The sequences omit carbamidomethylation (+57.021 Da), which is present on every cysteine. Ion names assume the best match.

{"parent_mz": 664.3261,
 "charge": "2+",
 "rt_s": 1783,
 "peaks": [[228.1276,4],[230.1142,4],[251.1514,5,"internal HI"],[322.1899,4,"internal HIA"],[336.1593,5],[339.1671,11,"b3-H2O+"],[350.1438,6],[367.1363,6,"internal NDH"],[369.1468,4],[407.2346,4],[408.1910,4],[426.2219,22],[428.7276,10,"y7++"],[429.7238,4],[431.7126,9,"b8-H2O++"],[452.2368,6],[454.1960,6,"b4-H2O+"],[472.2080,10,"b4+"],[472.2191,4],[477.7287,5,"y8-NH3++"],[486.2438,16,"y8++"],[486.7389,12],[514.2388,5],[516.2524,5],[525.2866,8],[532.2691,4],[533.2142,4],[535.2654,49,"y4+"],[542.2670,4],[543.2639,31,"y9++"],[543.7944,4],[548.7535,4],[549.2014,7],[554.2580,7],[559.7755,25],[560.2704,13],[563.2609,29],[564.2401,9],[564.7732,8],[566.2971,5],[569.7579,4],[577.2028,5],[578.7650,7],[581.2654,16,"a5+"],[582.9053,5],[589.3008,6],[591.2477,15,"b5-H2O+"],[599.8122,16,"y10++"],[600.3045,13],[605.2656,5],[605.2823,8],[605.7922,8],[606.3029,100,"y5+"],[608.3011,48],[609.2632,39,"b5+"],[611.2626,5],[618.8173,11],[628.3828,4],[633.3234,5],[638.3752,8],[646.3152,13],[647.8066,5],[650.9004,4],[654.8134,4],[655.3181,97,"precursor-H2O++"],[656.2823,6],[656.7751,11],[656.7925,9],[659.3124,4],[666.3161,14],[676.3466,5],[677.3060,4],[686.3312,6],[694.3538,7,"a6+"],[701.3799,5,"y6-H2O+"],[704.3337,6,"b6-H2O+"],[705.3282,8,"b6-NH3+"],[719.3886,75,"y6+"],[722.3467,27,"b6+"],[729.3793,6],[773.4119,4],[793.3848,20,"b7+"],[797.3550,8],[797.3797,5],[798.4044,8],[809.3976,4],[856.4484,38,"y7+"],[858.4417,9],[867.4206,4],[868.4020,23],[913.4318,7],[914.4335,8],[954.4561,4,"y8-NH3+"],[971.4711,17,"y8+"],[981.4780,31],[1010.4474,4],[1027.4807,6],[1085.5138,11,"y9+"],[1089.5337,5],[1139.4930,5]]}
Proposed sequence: ELNDHIASICR - confident, 99%
Mods: only the fixed ones
Molecular formula: C54H90N18O19S
Precursor mass error: +2.0 ppm
Matched intensity: 53%
Bonds covered: 7 of 10
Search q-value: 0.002
Precursor neutral mass: 1326.638 Da
Order taken from the database: S8-R11

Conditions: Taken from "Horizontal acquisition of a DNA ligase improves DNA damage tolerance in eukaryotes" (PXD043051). The material is from Adineta vaga. Recorded for this sample: material: whole animal soluble protein extract. The proteins were cleaved with trypsin. The spectra were recorded on timsTOF Pro.